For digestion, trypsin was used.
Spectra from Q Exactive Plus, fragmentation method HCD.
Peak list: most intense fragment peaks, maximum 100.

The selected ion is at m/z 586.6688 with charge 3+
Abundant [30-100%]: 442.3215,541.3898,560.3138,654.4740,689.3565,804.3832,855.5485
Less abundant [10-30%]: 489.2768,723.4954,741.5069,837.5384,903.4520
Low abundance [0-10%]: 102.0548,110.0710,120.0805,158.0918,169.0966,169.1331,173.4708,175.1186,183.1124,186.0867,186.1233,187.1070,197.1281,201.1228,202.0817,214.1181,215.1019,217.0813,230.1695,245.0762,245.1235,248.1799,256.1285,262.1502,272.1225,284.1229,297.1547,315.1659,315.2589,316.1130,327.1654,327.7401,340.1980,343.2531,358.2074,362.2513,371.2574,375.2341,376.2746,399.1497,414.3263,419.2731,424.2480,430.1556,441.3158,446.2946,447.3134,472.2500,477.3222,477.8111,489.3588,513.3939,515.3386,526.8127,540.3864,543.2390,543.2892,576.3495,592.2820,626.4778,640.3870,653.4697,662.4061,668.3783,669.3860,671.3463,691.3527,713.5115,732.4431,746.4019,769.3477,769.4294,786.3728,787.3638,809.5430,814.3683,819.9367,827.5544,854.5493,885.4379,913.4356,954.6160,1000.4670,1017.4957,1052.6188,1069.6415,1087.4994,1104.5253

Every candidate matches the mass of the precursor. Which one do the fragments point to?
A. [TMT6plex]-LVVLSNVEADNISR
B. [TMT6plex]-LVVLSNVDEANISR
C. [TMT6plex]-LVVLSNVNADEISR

[TMT6plex]-LVVLSNVDEANISR, listed as B.

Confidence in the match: confident
Peaks accounted for: E immonium 102.0548, y1-NH3 158.0918, y1 175.1186, LS-H2O internal 183.1124, AN internal 186.0867, NV-CO internal 186.1233, VD-CO internal 187.1070, LS internal 201.1228, SN internal 202.0817, NV internal 214.1181, VD internal 215.1019, DE-CO internal 217.0813, intact tag 230.1695, DE internal 245.0762, y2-NH3 245.1235, y2 262.1502, LSN-H2O internal 297.1547, LSN internal 315.1659, a1 315.2589, DEA internal 316.1130, b1 343.2531, y3-NH3 358.2074, y3 375.2341, a2 414.3263, DEAN internal 430.1556, b2 442.3215, y4-NH3 472.2500, y4 489.2768, a3 513.3939, b3 541.3898, y5-NH3 543.2892, y5 560.3138, a4 626.4778, b4 654.4740, y6-H2O 671.3463, y6 689.3565, a5 713.5115, b5-H2O 723.4954, b5 741.5069, y7-H2O 786.3728, y7-NH3 787.3638, y7 804.3832, a6 827.5544, b6-H2O 837.5384, b6 855.5485, y8-H2O 885.4379, y8 903.4520, b7 954.6160, y9-NH3 1000.4670, y9 1017.4957, b8-NH3 1052.6188, b8 1069.6415, y10-NH3 1087.4994, y10 1104.5253